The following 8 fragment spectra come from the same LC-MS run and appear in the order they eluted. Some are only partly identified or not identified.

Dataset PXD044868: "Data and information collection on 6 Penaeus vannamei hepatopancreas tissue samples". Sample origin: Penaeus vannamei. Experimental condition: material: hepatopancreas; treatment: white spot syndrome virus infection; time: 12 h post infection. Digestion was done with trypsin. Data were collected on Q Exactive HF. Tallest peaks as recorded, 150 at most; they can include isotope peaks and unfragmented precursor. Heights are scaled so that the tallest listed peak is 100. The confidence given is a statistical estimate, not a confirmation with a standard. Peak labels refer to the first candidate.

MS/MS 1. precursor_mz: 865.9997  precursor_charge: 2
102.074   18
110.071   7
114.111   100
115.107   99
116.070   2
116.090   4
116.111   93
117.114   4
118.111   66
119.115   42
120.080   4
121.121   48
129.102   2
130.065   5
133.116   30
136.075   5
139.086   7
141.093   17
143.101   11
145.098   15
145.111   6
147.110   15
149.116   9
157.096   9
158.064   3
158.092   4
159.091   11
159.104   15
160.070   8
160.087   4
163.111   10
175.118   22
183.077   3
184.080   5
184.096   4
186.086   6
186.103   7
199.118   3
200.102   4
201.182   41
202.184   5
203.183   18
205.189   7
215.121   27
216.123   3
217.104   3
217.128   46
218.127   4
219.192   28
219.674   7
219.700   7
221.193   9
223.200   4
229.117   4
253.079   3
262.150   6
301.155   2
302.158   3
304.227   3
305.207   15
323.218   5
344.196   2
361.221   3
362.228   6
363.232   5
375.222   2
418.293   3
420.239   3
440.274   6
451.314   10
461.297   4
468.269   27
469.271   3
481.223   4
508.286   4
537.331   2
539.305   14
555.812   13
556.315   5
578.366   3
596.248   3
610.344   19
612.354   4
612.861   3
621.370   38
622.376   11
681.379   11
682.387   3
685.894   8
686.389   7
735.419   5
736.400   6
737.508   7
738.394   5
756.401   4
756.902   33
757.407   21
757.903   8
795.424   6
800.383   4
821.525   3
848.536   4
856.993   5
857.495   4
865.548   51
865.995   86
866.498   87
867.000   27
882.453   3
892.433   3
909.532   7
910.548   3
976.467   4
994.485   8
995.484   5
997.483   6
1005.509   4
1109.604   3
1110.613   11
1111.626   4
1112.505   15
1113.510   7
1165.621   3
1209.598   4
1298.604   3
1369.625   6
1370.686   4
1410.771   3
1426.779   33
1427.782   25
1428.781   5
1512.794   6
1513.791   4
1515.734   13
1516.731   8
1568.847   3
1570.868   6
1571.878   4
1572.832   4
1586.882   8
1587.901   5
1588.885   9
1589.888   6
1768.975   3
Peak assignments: 175.118 y1; 262.150 y2; 361.221 y3; 508.286 y4; 621.370 y5; 736.400 y6; 994.485 y8; 737.508 b1; 1110.613 b4; 555.812 b4^2; 612.354 b5^2; 685.894 b6^2; 735.419 b7^2; 158.092 y1-NH3; 344.196 y3-NH3; 976.467 y8-H2O; 848.536 b2-H2O; 856.993 precursor-H2O^2; 865.995 precursor^2; 114.111 reporter ion; 115.107 reporter ion; 116.111 reporter ion; 117.114 reporter ion; 118.111 reporter ion; 119.115 reporter ion; 121.121 reporter ion; 556.315 b4^2 M+1; 612.861 b5^2 M+1; 622.376 y5 M+1; 857.495 precursor-H2O^2 M+1; 866.498 precursor^2 M+1; 867.000 precursor^2 M+2; 995.484 y8 M+1
Best hit: (itraq8)-K(itraq8)EEDLFVSR
Est. probability: 99%

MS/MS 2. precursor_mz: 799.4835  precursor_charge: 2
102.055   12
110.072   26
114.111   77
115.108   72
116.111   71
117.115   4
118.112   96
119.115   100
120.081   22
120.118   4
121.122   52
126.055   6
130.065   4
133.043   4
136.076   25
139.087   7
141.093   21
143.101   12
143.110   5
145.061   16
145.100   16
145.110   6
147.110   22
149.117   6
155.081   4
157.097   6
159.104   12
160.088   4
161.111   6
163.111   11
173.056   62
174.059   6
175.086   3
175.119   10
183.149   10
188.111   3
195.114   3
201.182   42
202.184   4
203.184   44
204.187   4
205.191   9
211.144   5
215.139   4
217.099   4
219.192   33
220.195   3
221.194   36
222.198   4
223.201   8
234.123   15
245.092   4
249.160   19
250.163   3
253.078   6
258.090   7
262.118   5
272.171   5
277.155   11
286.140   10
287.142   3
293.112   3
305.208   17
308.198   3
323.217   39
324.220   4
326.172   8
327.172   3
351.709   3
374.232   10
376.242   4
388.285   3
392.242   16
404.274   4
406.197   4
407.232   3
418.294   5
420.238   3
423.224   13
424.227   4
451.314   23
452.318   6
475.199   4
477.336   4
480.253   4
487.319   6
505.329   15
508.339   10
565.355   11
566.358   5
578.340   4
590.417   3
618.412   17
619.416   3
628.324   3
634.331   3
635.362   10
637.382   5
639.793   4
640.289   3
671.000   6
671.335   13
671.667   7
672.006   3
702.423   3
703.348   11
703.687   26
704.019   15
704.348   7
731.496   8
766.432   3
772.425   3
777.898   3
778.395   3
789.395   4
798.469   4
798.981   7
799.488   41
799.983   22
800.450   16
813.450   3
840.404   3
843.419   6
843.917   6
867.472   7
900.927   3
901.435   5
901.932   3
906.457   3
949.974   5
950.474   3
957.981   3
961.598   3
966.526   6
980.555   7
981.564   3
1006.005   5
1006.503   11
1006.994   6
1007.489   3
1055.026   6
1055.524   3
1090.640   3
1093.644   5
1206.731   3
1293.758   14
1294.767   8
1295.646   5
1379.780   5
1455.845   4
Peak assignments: 451.314 y1; 508.339 y2; 637.382 y3; 766.432 y4; 867.472 y5; 980.555 y6; 1093.644 y7; 1206.731 y8; 392.242 b1; 505.329 b2; 618.412 b3; 731.496 b4; 487.319 b2-H2O; 477.336 a2; 590.417 a3; 799.488 precursor^2; 102.055 imm(E); 114.111 reporter ion; 115.108 reporter ion; 116.111 reporter ion; 117.115 reporter ion; 118.112 reporter ion; 119.115 reporter ion; 120.118 reporter ion; 121.122 reporter ion; 452.318 y1 M+1; 619.416 b3 M+1; 799.983 precursor^2 M+1; 981.564 y6 M+1
Best hit: (itraq8)-SIILTEEGK(itraq8)
Est. probability: 90%

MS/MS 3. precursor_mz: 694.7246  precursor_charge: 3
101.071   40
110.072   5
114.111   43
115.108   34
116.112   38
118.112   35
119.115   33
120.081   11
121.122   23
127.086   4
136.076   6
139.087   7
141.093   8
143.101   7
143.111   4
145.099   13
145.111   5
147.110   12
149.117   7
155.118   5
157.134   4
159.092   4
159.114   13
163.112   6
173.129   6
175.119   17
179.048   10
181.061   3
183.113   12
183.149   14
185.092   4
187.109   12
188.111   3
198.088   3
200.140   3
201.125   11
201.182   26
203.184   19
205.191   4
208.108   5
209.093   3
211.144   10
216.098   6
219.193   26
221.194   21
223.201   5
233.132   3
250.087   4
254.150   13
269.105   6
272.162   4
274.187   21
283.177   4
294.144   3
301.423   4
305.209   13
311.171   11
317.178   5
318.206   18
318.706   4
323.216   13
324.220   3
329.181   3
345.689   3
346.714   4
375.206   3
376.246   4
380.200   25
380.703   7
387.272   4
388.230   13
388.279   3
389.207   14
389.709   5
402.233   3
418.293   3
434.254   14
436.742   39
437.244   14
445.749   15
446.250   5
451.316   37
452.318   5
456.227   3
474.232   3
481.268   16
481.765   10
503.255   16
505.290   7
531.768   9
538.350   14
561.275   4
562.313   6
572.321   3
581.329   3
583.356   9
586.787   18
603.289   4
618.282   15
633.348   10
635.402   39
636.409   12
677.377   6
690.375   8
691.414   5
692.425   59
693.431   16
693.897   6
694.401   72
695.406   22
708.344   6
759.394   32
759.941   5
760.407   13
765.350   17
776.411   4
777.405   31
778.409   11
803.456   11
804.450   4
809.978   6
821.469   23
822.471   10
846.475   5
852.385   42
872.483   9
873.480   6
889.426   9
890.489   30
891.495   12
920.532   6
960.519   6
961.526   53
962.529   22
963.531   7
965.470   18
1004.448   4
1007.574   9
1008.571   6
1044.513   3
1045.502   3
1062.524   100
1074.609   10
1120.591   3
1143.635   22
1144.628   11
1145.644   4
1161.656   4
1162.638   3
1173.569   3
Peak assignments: 451.316 y1; 538.350 y2; 635.402 y3; 318.206 y3^2; 692.425 y4; 346.714 y4^2; 821.469 y5; 920.532 y6; 1007.574 y7; 434.254 b1; 505.290 b2; 562.313 b3; 633.348 b4; 690.375 b5; 777.405 b6; 890.489 b7; 961.526 b8; 1074.609 b9; 1161.656 b10; 803.456 y5-H2O; 804.450 y5-NH3; 402.233 y5-H2O^2; 759.394 b6-H2O; 872.483 b7-H2O; 1143.635 b10-H2O; 198.088 int. AGS-H2O; 216.098 int. AGS; 254.150 int. SLA-H2O; 272.162 int. SLA; 329.181 int. AGSL; 114.111 reporter ion; 115.108 reporter ion; 116.112 reporter ion; 118.112 reporter ion; 119.115 reporter ion; 121.122 reporter ion; 318.706 y3^2 M+1; 452.318 y1 M+1; 636.409 y3 M+1; 693.431 y4 M+1; 778.409 b6 M+1; 822.471 y5 M+1; 873.480 b7-H2O M+1; 891.495 b7 M+1; 962.529 b8 M+1; 963.531 b8 M+2; 1008.571 y7 M+1
Best hit: (itraq8)-EAGAGSLAISVEGPSK(itraq8) picked at isotope +1
Est. probability: 99%

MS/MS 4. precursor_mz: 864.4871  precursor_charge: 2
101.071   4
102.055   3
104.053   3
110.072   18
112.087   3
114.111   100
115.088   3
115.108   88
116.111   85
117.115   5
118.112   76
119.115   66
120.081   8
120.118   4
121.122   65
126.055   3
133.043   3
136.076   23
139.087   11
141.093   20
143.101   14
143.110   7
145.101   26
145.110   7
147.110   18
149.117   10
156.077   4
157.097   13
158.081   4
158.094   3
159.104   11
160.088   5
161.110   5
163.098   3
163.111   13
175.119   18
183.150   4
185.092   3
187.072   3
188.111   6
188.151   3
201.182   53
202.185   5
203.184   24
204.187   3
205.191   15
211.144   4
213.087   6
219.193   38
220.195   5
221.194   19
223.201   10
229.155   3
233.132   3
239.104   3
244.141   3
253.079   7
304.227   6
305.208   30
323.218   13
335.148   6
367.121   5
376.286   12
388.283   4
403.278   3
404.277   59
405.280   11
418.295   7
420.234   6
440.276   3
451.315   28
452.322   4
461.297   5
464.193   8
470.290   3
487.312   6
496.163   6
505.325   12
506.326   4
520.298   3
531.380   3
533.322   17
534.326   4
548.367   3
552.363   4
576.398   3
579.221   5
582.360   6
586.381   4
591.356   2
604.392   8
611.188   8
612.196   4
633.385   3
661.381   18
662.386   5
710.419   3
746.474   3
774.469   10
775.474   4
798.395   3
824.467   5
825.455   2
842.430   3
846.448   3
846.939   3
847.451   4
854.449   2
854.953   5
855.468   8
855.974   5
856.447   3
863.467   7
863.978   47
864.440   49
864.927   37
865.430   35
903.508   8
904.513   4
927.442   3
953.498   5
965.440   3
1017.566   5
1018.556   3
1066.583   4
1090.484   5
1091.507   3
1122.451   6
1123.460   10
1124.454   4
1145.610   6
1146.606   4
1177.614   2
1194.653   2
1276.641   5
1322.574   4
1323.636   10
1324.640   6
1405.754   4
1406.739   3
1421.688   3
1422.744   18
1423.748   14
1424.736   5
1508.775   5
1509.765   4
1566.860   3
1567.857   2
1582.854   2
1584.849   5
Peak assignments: 451.315 y1; 582.360 y2; 710.419 y3; 824.467 y4; 953.498 y5; 1066.583 y6; 1194.653 y7; 404.277 b1; 533.322 b2; 661.381 b3; 774.469 b4; 903.508 b5; 1017.566 b6; 1145.610 b7; 1276.641 b8; 1177.614 y7-NH3; 376.286 a1; 505.325 a2; 633.385 a3; 746.474 a4; 855.468 precursor-NH3^2; 863.978 precursor^2; 101.071 imm(Q); 102.055 imm(E); 104.053 imm(M); 114.111 reporter ion; 115.108 reporter ion; 116.111 reporter ion; 117.115 reporter ion; 118.112 reporter ion; 119.115 reporter ion; 120.118 reporter ion; 121.122 reporter ion; 405.280 b1 M+1; 452.322 y1 M+1; 506.326 a2 M+1; 534.326 b2 M+1; 662.386 b3 M+1; 775.474 b4 M+1; 855.974 precursor-NH3^2 M+1; 904.513 b5 M+1; 1146.606 b7 M+1
Best hit: (itraq8)-VEQLENQMK(itraq8) picked at isotope +1
Est. probability: 99%

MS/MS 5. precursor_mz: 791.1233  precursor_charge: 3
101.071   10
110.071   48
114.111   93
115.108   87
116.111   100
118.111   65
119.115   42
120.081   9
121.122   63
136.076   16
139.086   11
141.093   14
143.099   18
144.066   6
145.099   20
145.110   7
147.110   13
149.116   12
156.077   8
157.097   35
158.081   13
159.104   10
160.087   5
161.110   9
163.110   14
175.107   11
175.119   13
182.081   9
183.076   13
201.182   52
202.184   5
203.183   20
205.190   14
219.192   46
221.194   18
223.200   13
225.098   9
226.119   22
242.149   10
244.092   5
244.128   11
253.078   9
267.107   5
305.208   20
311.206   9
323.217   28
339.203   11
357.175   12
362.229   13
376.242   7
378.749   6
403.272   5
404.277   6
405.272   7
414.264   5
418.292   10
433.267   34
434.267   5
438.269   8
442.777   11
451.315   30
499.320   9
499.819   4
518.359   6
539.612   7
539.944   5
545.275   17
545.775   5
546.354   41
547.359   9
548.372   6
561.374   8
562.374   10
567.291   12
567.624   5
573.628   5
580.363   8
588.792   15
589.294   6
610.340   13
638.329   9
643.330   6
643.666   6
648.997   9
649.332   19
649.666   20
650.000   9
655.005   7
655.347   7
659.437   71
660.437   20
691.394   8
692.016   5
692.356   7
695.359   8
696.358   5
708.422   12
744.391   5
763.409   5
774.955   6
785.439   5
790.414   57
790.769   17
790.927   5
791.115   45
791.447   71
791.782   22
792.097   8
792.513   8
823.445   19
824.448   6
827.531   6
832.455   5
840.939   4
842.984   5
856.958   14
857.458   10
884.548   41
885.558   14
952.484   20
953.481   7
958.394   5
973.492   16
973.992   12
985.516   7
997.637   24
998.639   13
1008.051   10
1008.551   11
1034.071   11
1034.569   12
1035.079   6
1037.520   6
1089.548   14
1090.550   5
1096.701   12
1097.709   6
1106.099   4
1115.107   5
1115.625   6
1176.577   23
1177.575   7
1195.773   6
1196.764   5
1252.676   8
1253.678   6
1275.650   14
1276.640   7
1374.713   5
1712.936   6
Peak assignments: 451.315 y1; 580.363 y2; 708.422 y3; 823.445 y4; 952.484 y5; 1089.548 y6; 545.275 y6^2; 1176.577 y7; 588.792 y7^2; 1275.650 y8; 638.329 y8^2; 1374.713 y9; 744.391 y10^2; 1712.936 y13; 856.958 y13^2; 362.229 b1; 433.267 b2; 546.354 b3; 659.437 b4; 827.531 b6; 884.548 b7; 997.637 b8; 1096.701 b9; 1195.773 b10; 774.955 b13^2; 832.455 b14^2; 691.394 y3-NH3; 405.272 a2; 518.359 a3; 791.115 precursor^3; 226.119 int. PAG; 242.149 int. AGI; 339.203 int. LPAG; 438.269 int. PAGIV; 101.071 imm(Q); 110.071 imm(H); 114.111 reporter ion; 115.108 reporter ion; 116.111 reporter ion; 118.111 reporter ion; 119.115 reporter ion; 121.122 reporter ion; 434.267 b2 M+1; 545.775 y6^2 M+1; 547.359 b3 M+1; 589.294 y7^2 M+1; 660.437 b4 M+1; 791.447 precursor^3 M+1; 791.782 precursor^3 M+2; 824.448 y4 M+1; 857.458 y13^2 M+1; 885.558 b7 M+1; 953.481 y5 M+1; 998.639 b8 M+1; 1090.550 y6 M+1; 1097.709 b9 M+1; 1177.575 y7 M+1
Best hit: (itraq8)-GAILPAGIVVSHEDQEK(itraq8)
Est. probability: 99%

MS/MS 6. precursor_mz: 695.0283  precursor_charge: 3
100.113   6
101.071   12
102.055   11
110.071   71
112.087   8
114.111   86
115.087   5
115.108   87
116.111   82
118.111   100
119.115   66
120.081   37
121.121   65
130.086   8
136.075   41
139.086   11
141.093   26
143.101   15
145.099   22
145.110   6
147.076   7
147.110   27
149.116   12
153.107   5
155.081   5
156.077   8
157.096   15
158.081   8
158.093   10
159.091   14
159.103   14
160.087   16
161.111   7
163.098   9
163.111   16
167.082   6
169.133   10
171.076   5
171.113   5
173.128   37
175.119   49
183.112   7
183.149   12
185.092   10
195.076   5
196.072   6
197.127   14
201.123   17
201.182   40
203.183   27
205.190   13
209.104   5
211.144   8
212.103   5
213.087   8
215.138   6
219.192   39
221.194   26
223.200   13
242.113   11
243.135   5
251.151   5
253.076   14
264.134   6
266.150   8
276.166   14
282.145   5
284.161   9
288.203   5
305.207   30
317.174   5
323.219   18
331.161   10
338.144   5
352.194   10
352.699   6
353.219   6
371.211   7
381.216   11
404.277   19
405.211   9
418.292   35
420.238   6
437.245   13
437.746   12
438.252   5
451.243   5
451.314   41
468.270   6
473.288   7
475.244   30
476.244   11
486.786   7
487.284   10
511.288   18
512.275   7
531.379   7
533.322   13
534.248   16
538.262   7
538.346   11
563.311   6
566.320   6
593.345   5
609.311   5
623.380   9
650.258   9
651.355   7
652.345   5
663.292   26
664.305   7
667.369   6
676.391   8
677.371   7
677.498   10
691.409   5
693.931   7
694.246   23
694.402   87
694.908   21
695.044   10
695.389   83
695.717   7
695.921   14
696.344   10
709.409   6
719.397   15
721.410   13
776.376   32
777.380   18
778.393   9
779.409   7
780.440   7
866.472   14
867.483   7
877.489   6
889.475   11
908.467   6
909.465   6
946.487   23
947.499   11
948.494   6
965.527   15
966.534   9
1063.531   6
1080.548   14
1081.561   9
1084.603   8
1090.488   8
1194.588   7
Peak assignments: 175.119 y1; 468.270 y4; 709.409 y6; 780.440 y7; 965.527 y9; 1080.548 y10; 609.311 y11^2; 404.277 b1; 533.322 b2; 719.397 b3; 866.472 b4; 158.093 y1-NH3; 451.243 y4-NH3; 1063.531 y10-NH3; 946.487 b14-NH3^2; 691.409 a3; 101.071 imm(Q); 102.055 imm(E); 110.071 imm(H); 112.087 imm(R-NH3); 159.091 imm(W); 114.111 reporter ion; 115.108 reporter ion; 116.111 reporter ion; 118.111 reporter ion; 119.115 reporter ion; 121.121 reporter ion; 867.483 b4 M+1; 966.534 y9 M+1; 1081.561 y10 M+1
Best hit: (itraq8)-VEWFHN(deam)GQALQVGHR
Est. probability: 99%

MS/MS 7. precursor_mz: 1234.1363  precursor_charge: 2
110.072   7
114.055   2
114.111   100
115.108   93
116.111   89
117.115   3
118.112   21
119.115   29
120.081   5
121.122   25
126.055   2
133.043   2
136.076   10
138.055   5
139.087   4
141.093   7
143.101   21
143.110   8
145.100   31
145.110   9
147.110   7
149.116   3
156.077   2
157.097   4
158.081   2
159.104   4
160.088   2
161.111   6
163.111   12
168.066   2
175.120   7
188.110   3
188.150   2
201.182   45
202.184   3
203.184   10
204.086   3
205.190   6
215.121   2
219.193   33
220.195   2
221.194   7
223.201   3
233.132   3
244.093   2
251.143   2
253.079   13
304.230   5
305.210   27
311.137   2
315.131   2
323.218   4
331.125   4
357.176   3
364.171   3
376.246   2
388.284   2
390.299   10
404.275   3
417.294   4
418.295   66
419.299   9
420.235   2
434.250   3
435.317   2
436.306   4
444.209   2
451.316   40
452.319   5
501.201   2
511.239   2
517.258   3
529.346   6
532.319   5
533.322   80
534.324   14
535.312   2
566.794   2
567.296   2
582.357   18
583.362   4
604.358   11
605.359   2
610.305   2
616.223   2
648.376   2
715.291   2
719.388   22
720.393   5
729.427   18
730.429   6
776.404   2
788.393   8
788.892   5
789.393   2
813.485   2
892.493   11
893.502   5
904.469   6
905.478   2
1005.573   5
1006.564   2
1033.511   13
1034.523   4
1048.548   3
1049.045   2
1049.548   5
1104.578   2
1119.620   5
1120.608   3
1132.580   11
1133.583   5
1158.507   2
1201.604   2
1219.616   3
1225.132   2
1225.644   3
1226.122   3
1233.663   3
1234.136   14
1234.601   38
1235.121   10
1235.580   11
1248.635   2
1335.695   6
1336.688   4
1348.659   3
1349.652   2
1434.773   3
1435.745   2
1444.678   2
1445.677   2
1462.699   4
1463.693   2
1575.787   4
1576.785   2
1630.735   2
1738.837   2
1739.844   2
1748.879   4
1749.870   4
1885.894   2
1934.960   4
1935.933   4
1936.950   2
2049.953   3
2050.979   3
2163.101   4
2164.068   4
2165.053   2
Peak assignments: 451.316 y1; 582.357 y2; 729.427 y3; 892.493 y4; 1005.573 y5; 1119.620 y6; 1248.635 y7; 1335.695 y8; 1434.773 y9; 1748.879 y12; 1934.960 y14; 2049.953 y15; 418.295 b1; 533.322 b2; 604.358 b3; 719.388 b4; 776.404 b5; 904.469 b6; 1033.511 b7; 1132.580 b8; 1219.616 b9; 1348.659 b10; 1462.699 b11; 1575.787 b12; 1738.837 b13; 1885.894 b14; 1201.604 b9-H2O; 1444.678 b11-H2O; 390.299 a1; 1104.578 a8; 1225.132 precursor-H2O^2; 1234.136 precursor^2; 244.093 int. EN; 311.137 int. YF; 315.131 int. GQE; 331.125 int. SEN; 357.176 int. QEV; 444.209 int. QEVS; 136.076 imm(Y); 305.210 intact tag; 114.111 reporter ion; 115.108 reporter ion; 116.111 reporter ion; 117.115 reporter ion; 118.112 reporter ion; 119.115 reporter ion; 121.122 reporter ion; 419.299 b1 M+1; 452.319 y1 M+1; 534.324 b2 M+1; 583.362 y2 M+1; 605.359 b3 M+1; 720.393 b4 M+1; 730.429 y3 M+1; 893.502 y4 M+1; 905.478 b6 M+1; 1034.523 b7 M+1; 1133.583 b8 M+1; 1225.644 precursor-H2O^2 M+1; 1336.688 y8 M+1; 1349.652 b10 M+1; 1445.677 b11-H2O M+1; 1463.693 b11 M+1; 1576.785 b12 M+1; 1739.844 b13 M+1; 1749.870 y12 M+1
Best hit: (itraq8)-IN(deam)ADGQEVSENLYFMK(itraq8)
Est. probability: 99%

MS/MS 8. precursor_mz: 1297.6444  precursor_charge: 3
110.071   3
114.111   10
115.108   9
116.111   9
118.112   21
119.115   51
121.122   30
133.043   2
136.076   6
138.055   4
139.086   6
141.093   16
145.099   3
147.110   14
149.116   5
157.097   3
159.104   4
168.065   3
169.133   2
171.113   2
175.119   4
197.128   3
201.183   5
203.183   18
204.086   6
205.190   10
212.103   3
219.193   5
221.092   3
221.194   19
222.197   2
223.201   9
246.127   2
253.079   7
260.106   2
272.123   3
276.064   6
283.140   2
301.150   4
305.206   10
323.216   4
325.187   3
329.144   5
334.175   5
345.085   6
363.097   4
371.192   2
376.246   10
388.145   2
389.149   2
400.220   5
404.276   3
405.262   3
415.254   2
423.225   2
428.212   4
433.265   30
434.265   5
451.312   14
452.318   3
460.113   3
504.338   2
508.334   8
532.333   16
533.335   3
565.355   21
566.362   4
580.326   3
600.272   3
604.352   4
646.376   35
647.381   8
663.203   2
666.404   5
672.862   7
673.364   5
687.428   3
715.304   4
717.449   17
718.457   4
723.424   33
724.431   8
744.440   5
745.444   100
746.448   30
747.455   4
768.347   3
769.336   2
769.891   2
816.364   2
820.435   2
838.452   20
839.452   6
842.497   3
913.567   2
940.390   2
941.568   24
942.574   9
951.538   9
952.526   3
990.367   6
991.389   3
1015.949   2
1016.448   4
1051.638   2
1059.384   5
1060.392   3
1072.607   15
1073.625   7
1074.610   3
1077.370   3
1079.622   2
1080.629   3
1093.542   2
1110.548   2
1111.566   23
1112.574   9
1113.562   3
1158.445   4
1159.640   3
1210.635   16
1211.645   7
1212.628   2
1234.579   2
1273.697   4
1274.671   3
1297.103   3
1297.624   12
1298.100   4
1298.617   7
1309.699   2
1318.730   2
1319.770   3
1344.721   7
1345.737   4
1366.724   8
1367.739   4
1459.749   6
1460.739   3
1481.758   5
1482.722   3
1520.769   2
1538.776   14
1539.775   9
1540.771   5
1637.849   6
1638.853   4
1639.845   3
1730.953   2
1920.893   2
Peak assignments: 451.312 y1; 508.334 y2; 565.355 y3; 666.404 y4; 723.424 y5; 838.452 y6; 951.538 y7; 1111.566 y8; 1210.635 y9; 1309.699 y10; 1366.724 y11; 1481.758 y12; 1538.776 y13; 769.891 y13^2; 1637.849 y14; 433.265 b1; 532.333 b2; 646.376 b3; 745.444 b4; 842.497 b5; 941.568 b6; 1072.607 b7; 1159.640 b8; 1273.697 b9; 1344.721 b10; 1459.749 b11; 1920.893 b15; 325.187 y4-NH3^2; 820.435 y6-H2O; 1093.542 y8-H2O; 1520.769 y13-H2O; 504.338 a2; 717.449 a4; 913.567 a6; 157.097 int. VG; 169.133 int. VP-CO; 171.113 int. GI; 197.128 int. VP; 221.092 int. YG; 260.106 int. VC(cam); 272.123 int. VGD; 276.064 int. DC(cam); 329.144 int. VGDG; 334.175 int. YGI; 345.085 int. C(cam)DS-H2O; 363.097 int. C(cam)DS; 371.192 int. DGVV; 388.145 int. SNAD; 389.149 int. C(cam)ID; 133.043 imm(C(cam)); 136.076 imm(Y); 114.111 reporter ion; 115.108 reporter ion; 116.111 reporter ion; 118.112 reporter ion; 119.115 reporter ion; 121.122 reporter ion; 434.265 b1 M+1; 452.318 y1 M+1; 533.335 b2 M+1; 566.362 y3 M+1; 647.381 b3 M+1; 718.457 a4 M+1; 724.431 y5 M+1; 746.448 b4 M+1; 747.455 b4 M+2; 839.452 y6 M+1; 942.574 b6 M+1; 1112.574 y8 M+1; 1211.645 y9 M+1; 1539.775 y13 M+1; 1540.771 y13 M+2; 1638.853 y14 M+1; 1639.845 y14 M+2
Best hit: (itraq8)-QVNVPVMSNADC(cam)DSVYGIVGDGVVC(cam)IDGTGGK(itraq8)
Est. probability: 75%
Next best: anything else (25%)